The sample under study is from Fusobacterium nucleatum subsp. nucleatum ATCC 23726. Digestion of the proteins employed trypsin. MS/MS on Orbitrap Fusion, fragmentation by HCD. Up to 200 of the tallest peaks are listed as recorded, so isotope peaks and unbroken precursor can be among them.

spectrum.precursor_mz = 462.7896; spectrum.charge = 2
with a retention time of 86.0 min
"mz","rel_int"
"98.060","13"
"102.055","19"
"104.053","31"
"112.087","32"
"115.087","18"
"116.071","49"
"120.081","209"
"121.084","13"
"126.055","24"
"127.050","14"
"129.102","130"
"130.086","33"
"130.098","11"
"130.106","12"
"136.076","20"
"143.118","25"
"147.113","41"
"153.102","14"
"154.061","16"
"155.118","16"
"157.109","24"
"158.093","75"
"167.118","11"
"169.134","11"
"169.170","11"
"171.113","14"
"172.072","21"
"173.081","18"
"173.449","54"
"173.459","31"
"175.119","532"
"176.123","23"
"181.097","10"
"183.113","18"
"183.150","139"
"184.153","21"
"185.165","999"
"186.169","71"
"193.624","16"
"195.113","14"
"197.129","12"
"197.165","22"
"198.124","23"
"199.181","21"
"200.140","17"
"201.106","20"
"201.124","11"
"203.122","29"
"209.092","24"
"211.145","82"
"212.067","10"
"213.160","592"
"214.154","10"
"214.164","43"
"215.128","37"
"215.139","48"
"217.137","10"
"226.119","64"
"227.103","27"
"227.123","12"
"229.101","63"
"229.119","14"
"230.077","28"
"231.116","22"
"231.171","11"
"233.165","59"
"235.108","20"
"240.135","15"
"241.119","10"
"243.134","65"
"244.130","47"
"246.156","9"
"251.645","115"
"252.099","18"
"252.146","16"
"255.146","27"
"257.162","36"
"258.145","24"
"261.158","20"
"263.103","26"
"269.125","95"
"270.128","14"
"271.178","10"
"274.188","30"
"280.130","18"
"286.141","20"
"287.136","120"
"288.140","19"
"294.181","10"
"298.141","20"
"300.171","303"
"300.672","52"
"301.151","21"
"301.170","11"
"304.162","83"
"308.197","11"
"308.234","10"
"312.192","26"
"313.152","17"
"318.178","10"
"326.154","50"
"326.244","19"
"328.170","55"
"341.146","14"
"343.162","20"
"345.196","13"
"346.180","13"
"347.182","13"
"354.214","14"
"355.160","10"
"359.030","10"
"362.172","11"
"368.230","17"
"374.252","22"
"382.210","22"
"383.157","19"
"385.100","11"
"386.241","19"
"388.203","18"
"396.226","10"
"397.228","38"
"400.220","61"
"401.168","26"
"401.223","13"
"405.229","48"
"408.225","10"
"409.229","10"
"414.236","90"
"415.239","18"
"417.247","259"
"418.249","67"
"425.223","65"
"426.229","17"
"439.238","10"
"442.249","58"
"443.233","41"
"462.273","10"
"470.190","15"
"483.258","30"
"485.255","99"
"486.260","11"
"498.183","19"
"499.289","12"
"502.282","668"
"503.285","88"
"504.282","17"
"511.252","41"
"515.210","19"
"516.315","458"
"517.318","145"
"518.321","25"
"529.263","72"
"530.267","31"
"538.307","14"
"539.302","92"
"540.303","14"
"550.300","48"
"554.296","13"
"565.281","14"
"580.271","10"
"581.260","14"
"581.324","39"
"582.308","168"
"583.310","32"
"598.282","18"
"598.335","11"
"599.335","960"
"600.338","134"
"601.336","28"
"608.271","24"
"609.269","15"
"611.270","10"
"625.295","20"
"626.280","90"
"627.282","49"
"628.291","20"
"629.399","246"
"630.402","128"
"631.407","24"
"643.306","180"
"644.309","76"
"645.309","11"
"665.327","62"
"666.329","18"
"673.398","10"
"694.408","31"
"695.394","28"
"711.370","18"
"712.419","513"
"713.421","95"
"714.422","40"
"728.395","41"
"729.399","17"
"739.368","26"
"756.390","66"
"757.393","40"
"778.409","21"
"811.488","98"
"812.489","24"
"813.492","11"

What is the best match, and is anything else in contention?
IVLPPMVR
Match confidence: 99%
Alternative assignments: none close

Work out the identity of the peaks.
- 175.119: y1
- 274.188: y2
- 405.229: y3
- 502.282: y4
- 251.645: y4++
- 599.335: y5
- 300.171: y5++
- 712.419: y6
- 811.488: y7
- 213.160: b2
- 326.244: b3
- 157.109: y1-H2O
- 158.093: y1-NH3
- 257.162: y2-NH3
- 388.203: y3-NH3
- 485.255: y4-NH3
- 243.134: y4-NH3++
- 582.308: y5-NH3
- 695.394: y6-NH3
- 308.234: b3-H2O
- 185.165: a2
- 167.118: internal-PP-CO
- 183.150: internal-LP-CO
- 195.113: internal-PP
- 201.106: internal-PM-CO
- 203.122: internal-MV-CO
- 211.145: internal-LP
- 229.101: internal-PM
- 231.116: internal-MV
- 308.197: internal-LPP
- 326.154: internal-PPM
- 328.170: internal-PMV
- 425.223: internal-PPMV
- 439.238: internal-LPPM
- 104.053: M immonium
- 112.087: R-NH3 immonium
- 176.123: y1 13C
- 184.153: internal-LP-CO 13C
- 186.169: a2 13C
- 214.164: b2 13C
- 252.146: y4++ 13C
- 300.672: y5++ 13C
- 426.229: internal-PPMV 13C
- 486.260: y4-NH3 13C
- 503.285: y4 13C
- 583.310: y5-NH3 13C
- 600.338: y5 13C
- 601.336: y5 13C2
- 713.421: y6 13C
- 714.422: y6 13C2
- 812.489: y7 13C
- 813.492: y7 13C2

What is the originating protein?
Putative NADH oxidase (HMPREF0397_0612, D5RBM7), residues 21 to 28.

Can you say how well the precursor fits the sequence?
By calculation the m/z is 462.7886, which means an error of +2.2 ppm.

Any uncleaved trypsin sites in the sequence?
There are none.

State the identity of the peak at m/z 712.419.
The peak at m/z 712.419 is y6: the last 6 residues (LPPMVR), charge 1+.